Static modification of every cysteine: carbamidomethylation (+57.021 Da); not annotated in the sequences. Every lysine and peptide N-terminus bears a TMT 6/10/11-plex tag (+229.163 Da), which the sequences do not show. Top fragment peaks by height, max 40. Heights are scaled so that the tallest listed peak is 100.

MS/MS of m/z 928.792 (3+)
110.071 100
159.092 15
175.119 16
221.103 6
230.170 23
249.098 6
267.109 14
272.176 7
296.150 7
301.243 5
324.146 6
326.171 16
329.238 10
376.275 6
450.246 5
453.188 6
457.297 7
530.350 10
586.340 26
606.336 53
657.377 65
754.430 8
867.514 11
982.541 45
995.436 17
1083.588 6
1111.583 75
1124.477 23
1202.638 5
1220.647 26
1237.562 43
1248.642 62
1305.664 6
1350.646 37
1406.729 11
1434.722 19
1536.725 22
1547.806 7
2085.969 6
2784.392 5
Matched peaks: 175.119 is y1 +R | 450.246 is y3 +FQ | 606.336 is y5 +GV | 995.436 is y8 +CND | 1124.477 is y9 +E | 1237.562 is y10 +I | 1350.646 is y11 +I | 1536.725 is y12 +W | 329.238 is b1 +V | 457.297 is b2 +Q | 586.340 is b3 +E | 657.377 is b4 +A | 754.430 is b5 +P | 867.514 is b6 +I | 982.541 is b7 +D | 1111.583 is b8 +E | 1248.642 is b9 +H | 1434.722 is b10 +W | 1547.806 is b11 +I | 301.243 is a1 | 1083.588 is a8 | 1220.647 is a9 | 1406.729 is a10 | 249.098 is int EH-H2O | 267.109 is int EH | 296.150 is int HW-CO | 324.146 is int HW | 326.171 is int PID | 453.188 is int EHW | 110.071 is imm. H | 159.092 is imm. W | 230.170 is cleaved tag
Proposed peptide: VQEAPIDEHWIIECNDGVFQR
Conf.: confident
PTMs: only the fixed ones
Share of listed intensity explained: 94%
Cleavages seen: 16 of 20
Protein: Guanidinoacetate N-methyltransferase (GAMT, Q14353)
Residues: 78-98
Taxon: Homo sapiens

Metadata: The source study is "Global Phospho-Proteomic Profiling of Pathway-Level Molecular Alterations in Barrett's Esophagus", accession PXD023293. Biological source: Homo sapiens. Sample details: material: esophageal biopsy; multiplexed: Barrett's esophagus, paired adjacent normal and non-Barrett's control biopsies. For digestion, trypsin was used. MS instrument: Q Exactive HF-X. Peaks come from MaxQuant's processed lists, in which most multiply charged fragments are given as 1+.